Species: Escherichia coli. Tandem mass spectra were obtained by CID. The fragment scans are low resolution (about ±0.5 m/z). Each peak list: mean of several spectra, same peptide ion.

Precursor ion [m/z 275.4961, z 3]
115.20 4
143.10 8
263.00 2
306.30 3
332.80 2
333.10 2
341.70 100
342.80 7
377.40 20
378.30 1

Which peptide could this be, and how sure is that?
  AAASHLVR (confidence 99%)

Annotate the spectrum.
a2+ at 115.20 | b2+ at 143.10 | y4++ at 263.00 | y5++ at 306.30 | y6++ at 341.70 | y7++ at 377.40

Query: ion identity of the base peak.
The annotation at m/z 341.70 is y6++, which stands for the last 6 residues (ASHLVR), charge 2+.